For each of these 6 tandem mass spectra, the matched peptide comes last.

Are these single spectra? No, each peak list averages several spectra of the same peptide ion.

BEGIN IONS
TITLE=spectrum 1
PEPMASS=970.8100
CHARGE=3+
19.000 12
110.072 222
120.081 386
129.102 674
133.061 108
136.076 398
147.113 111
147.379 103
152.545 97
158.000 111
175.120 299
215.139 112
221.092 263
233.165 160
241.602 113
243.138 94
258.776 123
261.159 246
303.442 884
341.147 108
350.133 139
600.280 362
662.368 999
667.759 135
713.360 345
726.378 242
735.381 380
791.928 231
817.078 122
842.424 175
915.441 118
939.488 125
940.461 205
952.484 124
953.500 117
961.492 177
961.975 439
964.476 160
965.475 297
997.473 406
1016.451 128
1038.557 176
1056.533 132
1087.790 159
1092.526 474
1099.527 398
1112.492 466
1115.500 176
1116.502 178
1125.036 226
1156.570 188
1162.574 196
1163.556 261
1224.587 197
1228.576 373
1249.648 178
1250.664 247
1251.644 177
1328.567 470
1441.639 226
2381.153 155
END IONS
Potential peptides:
#1 GYEIHISDEALKLLSEN[+0.9840]GYDPVYGAR - 99%
Modified residues: deamidation on N17
Molecular formula: C130H196N32O44
Peak assignments:
  110.072 imm. H
  136.076 imm. Y
  175.120 y1+
  215.139 internal EI-CO
  221.092 b2+
  243.138 internal EI
  350.133 b3+
  600.280 b5+
  662.368 y6+
  713.360 b6+
  726.378 b13-H2O++
  735.381 b13++
  791.928 b14++
  915.441 b8+
  940.461 y8+
  997.473 y9+
  1099.527 y20++
  1112.492 y10+
  1115.500 b10+
  1116.502 b20-NH3++
  1125.036 b20++
  1224.587 y22++
  1228.576 b11+
  1328.567 y12+
  1441.639 y13+

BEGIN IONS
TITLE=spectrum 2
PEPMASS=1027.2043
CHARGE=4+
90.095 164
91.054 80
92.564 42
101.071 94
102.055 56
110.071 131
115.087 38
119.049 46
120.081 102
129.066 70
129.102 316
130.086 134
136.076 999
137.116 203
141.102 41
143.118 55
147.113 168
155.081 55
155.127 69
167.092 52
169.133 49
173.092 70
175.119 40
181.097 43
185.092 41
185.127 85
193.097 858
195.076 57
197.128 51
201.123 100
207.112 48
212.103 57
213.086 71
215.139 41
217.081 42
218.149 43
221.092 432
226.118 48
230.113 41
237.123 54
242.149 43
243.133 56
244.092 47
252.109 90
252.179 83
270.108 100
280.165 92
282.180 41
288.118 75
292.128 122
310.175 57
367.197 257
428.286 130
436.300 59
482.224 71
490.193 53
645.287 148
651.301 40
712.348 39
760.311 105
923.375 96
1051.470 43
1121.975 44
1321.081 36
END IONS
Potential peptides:
#1 GYATDIEMIGIEDGIVEFHRN[+0.9840]N[+0.9840]ETTSC[+57.0215]KYDYDGYK - 90%
Modified residues: deamidation on N21, deamidation on N22 and carbamidomethylation on C27
Molecular formula: C178H261N43O65S2
Peak assignments:
  102.055 imm. E
  110.071 imm. H
  120.081 imm. F
  129.102 y1-H2O+
  130.086 y1-NH3+
  136.076 imm. Y
  147.113 y1+
  155.081 internal AT-H2O
  173.092 internal AT
  193.097 a2+
  215.139 internal IE-CO
  217.081 internal TD
  221.092 b2+
  243.133 internal IE
  270.108 internal ATD-H2O
  288.118 internal ATD
  292.128 b3+
  310.175 y2+
  367.197 y3+
  482.224 y4+
  490.193 b5-H2O+
  645.287 y5+
  760.311 y6+
  923.375 y7+
  1051.470 b10+
  1321.081 y21++

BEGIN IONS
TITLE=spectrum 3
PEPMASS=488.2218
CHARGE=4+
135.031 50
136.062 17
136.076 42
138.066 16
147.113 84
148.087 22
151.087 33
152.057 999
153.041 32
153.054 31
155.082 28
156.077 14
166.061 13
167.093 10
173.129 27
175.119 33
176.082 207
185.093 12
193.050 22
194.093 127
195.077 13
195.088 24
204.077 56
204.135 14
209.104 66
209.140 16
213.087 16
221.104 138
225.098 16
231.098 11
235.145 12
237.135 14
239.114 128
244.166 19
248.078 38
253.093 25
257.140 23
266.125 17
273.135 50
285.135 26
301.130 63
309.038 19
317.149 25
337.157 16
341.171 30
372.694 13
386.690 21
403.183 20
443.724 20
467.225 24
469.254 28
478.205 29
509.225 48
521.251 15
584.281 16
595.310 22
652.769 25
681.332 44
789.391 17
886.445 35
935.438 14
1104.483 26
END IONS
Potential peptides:
#1 HTVEHS[+79.9663]VYVHPDHQGK - 95%
Modified residues: phosphorylation on S6
Molecular formula: C82H121N26O28P
Peak assignments:
  136.076 imm. Y
  147.113 y1+
  204.135 y2+
  221.104 b2-H2O+
  239.114 b2+
  337.157 b6-H3PO4++
  341.171 y6++
  386.690 b7-H3PO4++
  467.225 b4+
  469.254 y4+
  584.281 y5+
  681.332 y6+
  935.438 b8-H3PO4+

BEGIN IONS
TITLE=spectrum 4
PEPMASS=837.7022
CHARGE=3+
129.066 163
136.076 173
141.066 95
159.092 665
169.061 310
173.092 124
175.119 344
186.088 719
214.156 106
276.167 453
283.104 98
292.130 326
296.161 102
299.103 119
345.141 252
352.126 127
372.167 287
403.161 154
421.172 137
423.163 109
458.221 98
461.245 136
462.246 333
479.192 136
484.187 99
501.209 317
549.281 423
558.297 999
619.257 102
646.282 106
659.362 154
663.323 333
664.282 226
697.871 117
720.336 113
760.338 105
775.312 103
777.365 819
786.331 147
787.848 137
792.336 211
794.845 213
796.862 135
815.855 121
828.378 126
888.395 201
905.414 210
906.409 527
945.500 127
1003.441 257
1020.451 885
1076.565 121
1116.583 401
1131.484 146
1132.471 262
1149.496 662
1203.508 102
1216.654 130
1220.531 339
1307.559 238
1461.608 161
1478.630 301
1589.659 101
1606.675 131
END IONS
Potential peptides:
#1 GQWEYQIQGNSAENENNSWTR - 99%
Modified residues: none
Molecular formula: C106H151N33O39
Peak assignments:
  136.076 imm. Y
  159.092 imm. W
  169.061 b2-NH3+
  175.119 y1+
  186.088 b2+
  276.167 y2+
  292.130 internal YQ
  372.167 b3+
  403.161 internal EYQ-H2O
  421.172 internal EYQ
  462.246 y3+
  479.192 internal WEY
  484.187 b4-NH3+
  501.209 b4+
  549.281 y4+
  663.323 y5+
  760.338 y6-NH3+
  775.312 b6-NH3+
  777.365 y6+
  792.336 b6+
  794.845 y14-H2O++
  888.395 b7-NH3+
  905.414 b7+
  906.409 y7+
  1020.451 y8+
  1131.484 y9-H2O+
  1132.471 y9-NH3+
  1149.496 y9+
  1203.508 y10-NH3+
  1220.531 y10+
  1307.559 y11+
  1461.608 y13-NH3+
  1478.630 y13+
  1589.659 y14-NH3+
  1606.675 y14+

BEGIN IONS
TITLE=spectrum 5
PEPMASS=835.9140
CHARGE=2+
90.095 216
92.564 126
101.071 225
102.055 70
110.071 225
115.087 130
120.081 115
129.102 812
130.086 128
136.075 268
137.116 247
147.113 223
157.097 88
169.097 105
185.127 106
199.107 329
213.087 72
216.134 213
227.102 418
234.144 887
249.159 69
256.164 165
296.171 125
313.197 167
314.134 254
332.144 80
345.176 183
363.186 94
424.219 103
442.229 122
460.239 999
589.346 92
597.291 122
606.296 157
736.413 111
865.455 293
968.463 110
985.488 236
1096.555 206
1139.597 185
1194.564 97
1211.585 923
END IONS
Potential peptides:
#1 GVRYLFECKDPESK - 99%
Modified residues: none
Molecular formula: C74H115N19O23S
Peak assignments:
  102.055 imm. E
  120.081 imm. F
  129.102 a2+
  130.086 y1-NH3+
  136.075 imm. Y
  147.113 y1+
  157.097 b2+
  199.107 internal PE-CO
  213.087 internal DP
  216.134 y2-H2O+
  227.102 internal PE
  234.144 y2+
  296.171 b3-NH3+
  313.197 b3+
  314.134 internal PES
  345.176 y3-H2O+
  363.186 y3+
  424.219 internal YLF
  442.229 y4-H2O+
  460.239 y4+
  589.346 b5+
  597.291 b10-H2O++
  606.296 b10++
  736.413 b6+
  865.455 b7+
  968.463 b8+
  1096.555 b9+
  1194.564 b10-NH3+
  1211.585 b10+

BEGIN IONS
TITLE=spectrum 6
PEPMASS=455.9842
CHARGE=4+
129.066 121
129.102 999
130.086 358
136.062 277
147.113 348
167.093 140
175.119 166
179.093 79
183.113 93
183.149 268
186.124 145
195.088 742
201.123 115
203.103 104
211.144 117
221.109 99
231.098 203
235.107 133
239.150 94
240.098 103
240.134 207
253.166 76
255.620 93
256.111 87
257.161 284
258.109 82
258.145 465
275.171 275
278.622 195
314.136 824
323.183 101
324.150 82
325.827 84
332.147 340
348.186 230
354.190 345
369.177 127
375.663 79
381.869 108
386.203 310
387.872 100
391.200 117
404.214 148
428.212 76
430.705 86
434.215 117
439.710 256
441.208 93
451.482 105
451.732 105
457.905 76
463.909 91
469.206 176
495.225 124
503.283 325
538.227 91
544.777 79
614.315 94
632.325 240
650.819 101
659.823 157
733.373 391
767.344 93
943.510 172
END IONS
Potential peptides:
#1 HGHHSHGKPLTEVEQK - 99%
Modified residues: none
Molecular formula: C78H121N27O24
Peak assignments:
  129.102 y1-H2O+
  130.086 y1-NH3+
  147.113 y1+
  167.093 a2+
  183.149 internal PL-CO
  186.124 internal GK
  195.088 b2+
  203.103 internal TE-CO
  211.144 internal PL
  231.098 internal TE
  235.107 b4++
  240.098 internal EQ-H2O
  257.161 y2-H2O+
  258.109 internal EQ
  258.145 y2-NH3+
  275.171 y2+
  278.622 b5++
  314.136 b3-H2O+
  323.183 internal HGK
  325.827 b9+++
  332.147 b3+
  375.663 b7++
  386.203 y3-H2O+
  404.214 y3+
  430.705 b8-H2O++
  439.710 b8++
  441.208 a4+
  451.482 precursor-H2O++++
  451.732 precursor-NH3++++
  469.206 b4+
  503.283 y4+
  538.227 b5-H2O+
  544.777 b10++
  614.315 y5-H2O+
  632.325 y5+
  650.819 b12-H2O++
  659.823 b12++
  733.373 y6+
  943.510 y8+

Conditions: Species sampled: Escherichia coli. The spectra were recorded with HCD fragmentation.